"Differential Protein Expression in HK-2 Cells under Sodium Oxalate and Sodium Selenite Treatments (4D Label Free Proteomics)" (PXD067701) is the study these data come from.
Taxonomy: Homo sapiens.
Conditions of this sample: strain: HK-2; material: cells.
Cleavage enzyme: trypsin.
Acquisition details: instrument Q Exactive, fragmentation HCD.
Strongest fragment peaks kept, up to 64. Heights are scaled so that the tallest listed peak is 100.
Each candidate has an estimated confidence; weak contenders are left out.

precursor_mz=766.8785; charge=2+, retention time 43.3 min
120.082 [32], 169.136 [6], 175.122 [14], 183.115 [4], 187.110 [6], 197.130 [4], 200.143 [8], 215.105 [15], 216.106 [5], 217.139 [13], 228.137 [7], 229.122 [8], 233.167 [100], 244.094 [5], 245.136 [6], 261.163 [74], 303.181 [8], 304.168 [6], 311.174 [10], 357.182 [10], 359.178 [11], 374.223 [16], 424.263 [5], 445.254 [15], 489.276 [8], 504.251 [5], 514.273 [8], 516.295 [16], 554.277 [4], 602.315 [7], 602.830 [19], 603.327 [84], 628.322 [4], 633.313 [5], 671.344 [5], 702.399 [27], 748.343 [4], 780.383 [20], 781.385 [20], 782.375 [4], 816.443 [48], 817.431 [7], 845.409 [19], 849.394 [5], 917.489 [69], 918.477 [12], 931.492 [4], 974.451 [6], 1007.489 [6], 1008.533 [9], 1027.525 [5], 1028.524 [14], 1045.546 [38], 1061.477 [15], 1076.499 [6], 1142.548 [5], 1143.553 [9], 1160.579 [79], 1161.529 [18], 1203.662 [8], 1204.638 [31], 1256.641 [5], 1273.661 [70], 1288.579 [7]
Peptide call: MINLSEPDTIDER
Posterior probability: 0.90
Elemental formula: C63H105N17O25S
Precursor mass error: +15.4 ppm
Matched intensity: 10%
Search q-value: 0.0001
Taxon: Homo sapiens
Measured neutral mass: 1531.742 Da
Annotation: 175.12 (y1); 304.17 (y2); 633.31 (y5); 748.34 (y6); 845.41 (y7); 974.45 (y8); 1061.48 (y9); 1288.58 (y11); 245.14 (b2); 359.18 (b3); 514.27 (y4-H2O); 217.14 (a2)